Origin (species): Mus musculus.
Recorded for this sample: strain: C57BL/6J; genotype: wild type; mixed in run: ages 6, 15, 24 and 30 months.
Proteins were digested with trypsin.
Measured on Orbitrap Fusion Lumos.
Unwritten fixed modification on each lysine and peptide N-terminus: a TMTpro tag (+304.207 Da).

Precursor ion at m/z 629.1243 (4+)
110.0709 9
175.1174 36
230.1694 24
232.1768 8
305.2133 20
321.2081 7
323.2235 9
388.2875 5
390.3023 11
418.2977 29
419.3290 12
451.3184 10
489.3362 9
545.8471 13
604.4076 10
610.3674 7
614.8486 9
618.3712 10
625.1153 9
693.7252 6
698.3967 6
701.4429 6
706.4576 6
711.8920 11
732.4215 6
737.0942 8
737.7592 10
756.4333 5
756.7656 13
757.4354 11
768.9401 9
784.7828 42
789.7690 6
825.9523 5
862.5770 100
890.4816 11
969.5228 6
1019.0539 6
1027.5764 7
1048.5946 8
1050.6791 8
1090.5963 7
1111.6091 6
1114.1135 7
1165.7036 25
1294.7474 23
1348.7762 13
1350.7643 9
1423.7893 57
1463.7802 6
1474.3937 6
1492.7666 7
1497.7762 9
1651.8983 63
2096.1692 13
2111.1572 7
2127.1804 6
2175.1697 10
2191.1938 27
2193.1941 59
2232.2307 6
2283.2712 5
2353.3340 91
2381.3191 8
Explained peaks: y1 (175.1174), y6(2+) (545.8471), y7(2+) (610.3674), y8 (1348.7762), y12 (2096.1692), y12(2+) (1048.5946), b1 (418.2977), b2 (489.3362), b3 (618.3712), b4 (1050.6791), b5 (1165.7036), b6 (1294.7474), b7 (1423.7893), b8(2+) (768.9401), a1 (390.3023), cleaved tag (305.2133)
Suggested sequence: IAEKDEEIEQLKR
Assignment confidence: 99%
Mods: only the fixed ones; Precursor mass error: -0.1 ppm; Matched intensity: 29%; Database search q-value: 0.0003; Protein match: Myosin-3 (Myh3, P13541); Location: 1577-1589; Species: Mus musculus; Residues the ladder does not order: E9-K12